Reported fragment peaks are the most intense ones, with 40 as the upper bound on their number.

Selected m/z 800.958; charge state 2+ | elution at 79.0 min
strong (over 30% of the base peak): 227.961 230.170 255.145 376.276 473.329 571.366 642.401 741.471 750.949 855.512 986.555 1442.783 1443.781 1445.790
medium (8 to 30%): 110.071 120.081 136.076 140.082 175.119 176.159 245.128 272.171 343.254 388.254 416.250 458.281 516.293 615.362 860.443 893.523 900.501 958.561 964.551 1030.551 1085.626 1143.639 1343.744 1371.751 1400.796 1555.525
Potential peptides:
1. (tmt)-K(succ)LAVNMVPFPR: 0.90
Modified residues: a TMT 6/10/11-plex tag on the N-terminus and succinylation on K1
Elemental formula: C71[13C]4H122N17[15N]O18S
Matched intensity: 54%
Bond coverage: 9 of 10
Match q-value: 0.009
Precursor neutral mass: 1599.901 Da
Order taken from the database: P8-F9
Ion assignments: imm(F) (120.081), y1 (175.119), intact tag (230.170), internal PF (245.128), y2-NH3 (255.145), y2 (272.171), b1 (458.281), y4 (516.293), b2 (571.366), y5 (615.362), b3 (642.401), b4 (741.471), b5 (855.512), y7 (860.443), a6 (958.561), b6 (986.555), y9 (1030.551), b7 (1085.626), y10 (1143.639)

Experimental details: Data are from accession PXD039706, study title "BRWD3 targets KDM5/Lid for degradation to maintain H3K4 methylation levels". The sample under study is from Drosophila melanogaster. The study asks how the Cul4-DDB1 substrate receptor BRWD3 controls H3K4 methylation in Drosophila. Anti-HA immunoprecipitates from embryos expressing BRWD3-HA and from Oregon-R control embryos (three biological replicates each) were TMT-labelled, pooled and analysed together to find BRWD3 interactors. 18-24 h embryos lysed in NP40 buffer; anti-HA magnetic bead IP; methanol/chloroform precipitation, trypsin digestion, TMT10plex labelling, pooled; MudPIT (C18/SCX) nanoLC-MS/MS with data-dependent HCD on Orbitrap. The sample: material: embryos; time: 18-24 h after egg laying; extract: anti-HA immunoprecipitation; mixed conditions: BRWD3-HA IP and Oregon-R control IP, 3 replicates each. Digestion protease: trypsin. MS instrument: Orbitrap Fusion | fragmentation: HCD.